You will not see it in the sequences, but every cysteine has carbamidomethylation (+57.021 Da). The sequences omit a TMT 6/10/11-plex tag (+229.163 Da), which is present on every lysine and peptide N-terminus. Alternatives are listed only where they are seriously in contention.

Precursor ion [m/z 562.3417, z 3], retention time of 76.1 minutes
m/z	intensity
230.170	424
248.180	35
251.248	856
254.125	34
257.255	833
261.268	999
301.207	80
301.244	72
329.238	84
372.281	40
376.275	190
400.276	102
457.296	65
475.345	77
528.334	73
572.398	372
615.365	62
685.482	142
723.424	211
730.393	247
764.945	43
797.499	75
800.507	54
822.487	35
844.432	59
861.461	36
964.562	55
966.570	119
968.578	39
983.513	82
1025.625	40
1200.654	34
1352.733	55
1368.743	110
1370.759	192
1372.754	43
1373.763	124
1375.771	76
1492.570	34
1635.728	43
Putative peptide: VQASDNRLPVK
P(correct): 0.99
Other contenders: nothing close
Modifications: only the fixed ones
Calculated mass: 1684.0037 Da
Error: -0.3 ppm
Source protein: Protocadherin Fat 4 (MGAL_10B040811, A0A8B6CNR6)
Organism: Mytilus galloprovincialis
Observed mass: 1684.003 Da
Order not fixed by the main ion series: none
What each peak is:
230.170	tag ion
301.244	a1+
329.238	b1+
376.275	y1+
457.296	b2+
475.345	y2+
528.334	b3+
572.398	y3+
615.365	b4+
685.482	y4+
730.393	b5+
844.432	b6+
983.513	b7-NH3+

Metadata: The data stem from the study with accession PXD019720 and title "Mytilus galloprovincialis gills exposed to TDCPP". Sample organism: Mytilus galloprovincialis. Experimental condition: run type: fraction series; material: gills; mixed conditions: control, solvent control (acetone) and TDCPP 10 µg/L at 7 and 28 days; extract: high pH reversed-phase peptide fraction; fraction: fraction 6. Protease used: trypsin. Source instrument: LTQ Orbitrap Elite.